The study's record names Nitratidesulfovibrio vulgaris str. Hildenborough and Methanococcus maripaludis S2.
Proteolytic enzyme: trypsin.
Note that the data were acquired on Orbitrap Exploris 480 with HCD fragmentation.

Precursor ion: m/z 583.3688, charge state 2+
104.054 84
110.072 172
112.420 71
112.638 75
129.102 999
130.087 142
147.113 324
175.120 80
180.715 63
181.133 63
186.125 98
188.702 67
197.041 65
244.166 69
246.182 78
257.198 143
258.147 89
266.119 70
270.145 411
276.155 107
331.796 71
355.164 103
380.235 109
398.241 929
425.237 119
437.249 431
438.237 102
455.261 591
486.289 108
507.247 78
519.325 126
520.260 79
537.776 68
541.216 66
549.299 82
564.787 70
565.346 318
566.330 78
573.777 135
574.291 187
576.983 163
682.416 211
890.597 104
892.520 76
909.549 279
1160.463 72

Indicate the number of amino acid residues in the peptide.
A total of 10 residues.

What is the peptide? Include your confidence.
  KKQVVPPLEK, probability 0.99

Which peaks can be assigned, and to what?
m/z 129.102: y1-H2O
m/z 130.087: y1-NH3
m/z 147.113: y1
m/z 257.198: b2
m/z 258.147: y2-H2O
m/z 276.155: y2
m/z 486.289: y4
m/z 519.325: y9++
m/z 682.416: y6
m/z 890.597: b8
m/z 892.520: y8-NH3
m/z 909.549: y8

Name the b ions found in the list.
b2 and b8.